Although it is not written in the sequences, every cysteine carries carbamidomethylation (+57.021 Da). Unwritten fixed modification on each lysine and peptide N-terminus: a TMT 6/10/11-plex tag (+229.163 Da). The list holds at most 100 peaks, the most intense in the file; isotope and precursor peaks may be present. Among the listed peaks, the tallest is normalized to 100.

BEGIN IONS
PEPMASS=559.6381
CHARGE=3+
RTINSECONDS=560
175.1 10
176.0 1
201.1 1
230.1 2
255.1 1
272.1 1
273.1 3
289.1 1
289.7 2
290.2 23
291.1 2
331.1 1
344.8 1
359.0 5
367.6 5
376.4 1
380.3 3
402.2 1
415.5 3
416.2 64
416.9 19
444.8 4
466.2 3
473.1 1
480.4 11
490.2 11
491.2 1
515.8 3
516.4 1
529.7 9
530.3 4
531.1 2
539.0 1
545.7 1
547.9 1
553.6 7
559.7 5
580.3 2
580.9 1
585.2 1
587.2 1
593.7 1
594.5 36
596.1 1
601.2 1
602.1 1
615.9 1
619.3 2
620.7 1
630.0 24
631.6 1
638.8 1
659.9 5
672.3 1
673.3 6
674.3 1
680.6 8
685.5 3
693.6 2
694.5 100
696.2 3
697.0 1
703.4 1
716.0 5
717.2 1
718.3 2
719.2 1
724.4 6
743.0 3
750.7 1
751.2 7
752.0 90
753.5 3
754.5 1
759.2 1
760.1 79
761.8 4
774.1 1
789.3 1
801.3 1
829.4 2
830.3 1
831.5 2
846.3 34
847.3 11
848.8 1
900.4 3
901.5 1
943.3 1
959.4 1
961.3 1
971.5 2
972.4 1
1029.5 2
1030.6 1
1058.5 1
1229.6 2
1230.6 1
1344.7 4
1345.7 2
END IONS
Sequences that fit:
1. EKDGAVEAEDR | 99%
Modified residues: only the fixed ones
Calculated mass: 1675.8783 Da
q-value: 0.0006
Protein match: Trigger factor (tig, P0A851)
Location: 153-163
Precursor neutral mass: 1675.892 Da
Stretches of unproven order: K2-D3
Assigned peaks: 694.5 is b9++ | 752.0 is b10++ | 416.2 is b3++ | 594.5 is b7++ | 846.3 is y8 | 630.0 is b8++ | 290.2 is y2 | 490.2 is y4 | 847.3 is y8 isotope | 480.4 is b5++ | 175.1 is y1 | 529.7 is b6++ | 553.6 is precursor-H2O+++ | 659.9 is y10++ | 444.8 is b4++ | 743.0 is b10-H2O++ | 685.5 is b9-H2O++ | 273.1 is y2-NH3 | 718.3 is y6 | 491.2 is y4 isotope | 719.2 is y6 isotope

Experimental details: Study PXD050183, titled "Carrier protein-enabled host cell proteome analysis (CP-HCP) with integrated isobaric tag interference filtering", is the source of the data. The origin of the sample is Escherichia coli. Recorded for this sample: strain: DH5-alpha; material: cell lysate digest; medium: LB broth. The protease used was trypsin. Fragment spectra were generated by CID and measured on Orbitrap Fusion. Expect fragment mass errors of up to 0.5 m/z.